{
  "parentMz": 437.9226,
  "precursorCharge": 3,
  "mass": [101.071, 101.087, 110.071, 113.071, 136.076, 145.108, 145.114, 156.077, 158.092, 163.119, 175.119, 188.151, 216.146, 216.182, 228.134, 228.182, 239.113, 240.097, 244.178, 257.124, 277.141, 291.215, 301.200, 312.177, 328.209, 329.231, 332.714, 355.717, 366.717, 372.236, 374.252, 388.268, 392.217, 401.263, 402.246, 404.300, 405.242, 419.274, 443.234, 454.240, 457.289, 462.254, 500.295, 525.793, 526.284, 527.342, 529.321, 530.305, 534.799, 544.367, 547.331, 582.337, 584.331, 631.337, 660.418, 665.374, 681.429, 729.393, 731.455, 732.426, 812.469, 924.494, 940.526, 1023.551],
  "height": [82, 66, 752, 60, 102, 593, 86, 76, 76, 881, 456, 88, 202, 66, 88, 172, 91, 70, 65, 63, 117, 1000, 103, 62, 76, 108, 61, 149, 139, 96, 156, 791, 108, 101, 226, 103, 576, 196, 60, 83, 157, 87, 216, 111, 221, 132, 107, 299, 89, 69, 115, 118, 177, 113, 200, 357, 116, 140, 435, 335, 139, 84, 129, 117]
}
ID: (itraq4)-VQQMHRPK(itraq4)
Confidence: 0.99
Molecular formula: C51[13C]6H98N18[15N]2O13S
Theoretical neutral mass: 1310.7485 Da
Mass error: -1.9 ppm
Bonds covered: 7 of 7
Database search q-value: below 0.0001
Source protein: Ataxin-3 (Atxn3, Q9CVD2)
Residues: 183-190
Taxon: Mus musculus
Observed mass: 1310.746 Da
Residues whose order the peaks leave open: none
Peak labels:
291.22: y(1)
388.27: y(2)
110.07: immonium H
145.11: tag ion
526.28: y(7)-NH3²⁺
500.30: b(3)
812.47: y(5)
527.34: y(3)-NH3
940.53: y(6)
681.43: y(4)
631.34: b(4)
372.24: b(2)
534.80: y(7)²⁺
462.25: y(6)-NH3²⁺
924.49: b(6)
454.24: b(6)-NH3²⁺
101.07: immonium Q
544.37: y(3)
216.18: a(1)
244.18: b(1)

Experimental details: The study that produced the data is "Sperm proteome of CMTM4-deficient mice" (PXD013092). The sample material stems from Mus musculus. Recorded for this sample: material: sperm; itraq mix: Cmtm4 knockout and wild type. Proteolytic enzyme: trypsin. Mass spectrometer: Q Exactive.